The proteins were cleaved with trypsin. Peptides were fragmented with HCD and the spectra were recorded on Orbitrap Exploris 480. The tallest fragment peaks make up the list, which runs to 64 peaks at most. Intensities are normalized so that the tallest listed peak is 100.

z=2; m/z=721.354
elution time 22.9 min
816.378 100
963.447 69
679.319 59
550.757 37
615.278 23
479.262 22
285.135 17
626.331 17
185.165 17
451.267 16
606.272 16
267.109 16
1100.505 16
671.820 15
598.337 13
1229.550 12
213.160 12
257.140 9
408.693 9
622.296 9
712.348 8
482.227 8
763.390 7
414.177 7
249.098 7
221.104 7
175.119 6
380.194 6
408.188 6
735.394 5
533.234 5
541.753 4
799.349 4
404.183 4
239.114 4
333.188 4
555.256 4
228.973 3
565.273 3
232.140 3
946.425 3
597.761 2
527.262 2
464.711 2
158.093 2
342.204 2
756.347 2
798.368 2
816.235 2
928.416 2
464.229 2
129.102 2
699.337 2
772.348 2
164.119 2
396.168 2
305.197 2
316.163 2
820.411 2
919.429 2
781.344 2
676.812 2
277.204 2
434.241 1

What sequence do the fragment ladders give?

The precursor's neutral mass is 1440.693 Da, given m/z 721.354 and charge 2+.

y series, C-terminal residue first, counted from water plus a proton (19.018):
y1 175.119: +156.101 = R
y2 232.140: +57.021 = G
y3 333.188: +101.048 = T
y4 464.229: +131.041 = M
y5 565.273: +101.044 = T
y6 622.296: +57.023 = G
y7 679.319: +57.023 = G
y8 816.378: +137.059 = H
y9 963.447: +147.069 = F
y10 1100.505: +137.058 = H
y11 1229.550: +129.045 = E
Subtract the last y ion from the whole peptide (MH+): 212.15 = possibly L/I + V

b ladder, read from the N-terminal end, beginning with a proton (1.007):
b2 213.160: +212.153 = possibly L/I + V
b3 342.204: +129.044 = E
b4 479.262: +137.058 = H
b5 626.331: +147.069 = F
b6 763.390: +137.059 = H
b7 820.411: +57.021 = G

Result: {212.153}EHFHGGTMTGR, incomplete where a mass is shown.

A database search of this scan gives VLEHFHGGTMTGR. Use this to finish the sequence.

VL weighs 212.152, for the gap of 212.153.
Whole peptide: calculated 1440.693 Da, measured 1440.693.

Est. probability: 99%
Fragment ions:
| m/z | ion |
|---|---|
| 175.119 | y1+ |
| 232.140 | y2+ |
| 333.188 | y3+ |
| 464.229 | y4+ |
| 565.273 | y5+ |
| 622.296 | y6+ |
| 679.319 | y7+ |
| 816.378 | y8+ |
| 408.693 | y8++ |
| 963.447 | y9+ |
| 482.227 | y9++ |
| 1100.505 | y10+ |
| 550.757 | y10++ |
| 1229.550 | y11+ |
| 615.278 | y11++ |
| 671.820 | y12++ |
| 213.160 | b2+ |
| 342.204 | b3+ |
| 479.262 | b4+ |
| 626.331 | b5+ |
| 763.390 | b6+ |
| 820.411 | b7+ |
| 158.093 | y1-NH3+ |
| 316.163 | y3-NH3+ |
| 798.368 | y8-H2O+ |
| 799.349 | y8-NH3+ |
| 946.425 | y9-NH3+ |
| 541.753 | y10-H2O++ |
| 606.272 | y11-H2O++ |
| 185.165 | a2+ |
| 451.267 | a4+ |
| 598.337 | a5+ |
| 735.394 | a6+ |
| 712.348 | parent-H2O++ |
| 239.114 | int EH-CO |
| 249.098 | int EH-H2O |
| 257.140 | int HF-CO |
| 267.109 | int EH |
| 285.135 | int HF |
| 380.194 | int LEH |
| 396.168 | int EHF-H2O |
| 414.177 | int EHF |
| 527.262 | int LEHF |